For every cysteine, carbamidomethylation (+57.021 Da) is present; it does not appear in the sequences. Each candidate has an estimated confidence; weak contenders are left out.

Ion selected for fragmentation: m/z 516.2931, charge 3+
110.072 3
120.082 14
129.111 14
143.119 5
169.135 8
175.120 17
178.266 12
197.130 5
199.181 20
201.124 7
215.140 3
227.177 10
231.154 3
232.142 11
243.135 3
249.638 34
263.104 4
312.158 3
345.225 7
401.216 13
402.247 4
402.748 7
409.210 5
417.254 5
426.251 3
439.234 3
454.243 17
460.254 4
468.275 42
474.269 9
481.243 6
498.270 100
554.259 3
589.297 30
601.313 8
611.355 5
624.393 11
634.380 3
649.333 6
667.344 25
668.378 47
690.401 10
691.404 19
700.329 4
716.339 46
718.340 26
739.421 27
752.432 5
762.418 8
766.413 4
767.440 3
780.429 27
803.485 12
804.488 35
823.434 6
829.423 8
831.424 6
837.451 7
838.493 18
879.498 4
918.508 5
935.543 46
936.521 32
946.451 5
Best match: ISHTLDLVGLPPER, 99%
Elemental formula: C69H115N19O21
Theoretical neutral mass: 1545.8515 Da
Bond coverage: 9 of 13
Source protein: Sensory box/GGDEF family protein (RHE_CH02645, Q2K6X0)
Residues the ladder does not order: I1-S2, H3-T4, L5-D6, P12-E13
Labelled peaks:
imm H 110.072
y1 175.120
b2 201.124
y4++ 249.638
y3 401.216
b4 439.234
y4-NH3 481.243
y4 498.270
y5 611.355
b6-H2O 649.333
b6 667.344
y6 668.378
a7 752.432
b7-H2O 762.418
y7 767.440
b7 780.429
b8 879.498
b9-H2O 918.508
b9 936.521

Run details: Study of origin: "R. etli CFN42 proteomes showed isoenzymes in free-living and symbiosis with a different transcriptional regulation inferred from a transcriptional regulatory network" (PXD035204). Sample: Rhizobium etli CFN 42. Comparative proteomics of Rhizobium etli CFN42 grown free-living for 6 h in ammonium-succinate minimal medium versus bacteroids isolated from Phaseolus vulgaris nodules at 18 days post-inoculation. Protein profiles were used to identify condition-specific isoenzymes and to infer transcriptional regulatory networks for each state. Peptides were produced with trypsin as the protease. Instrument = LTQ; fragmentation = HCD.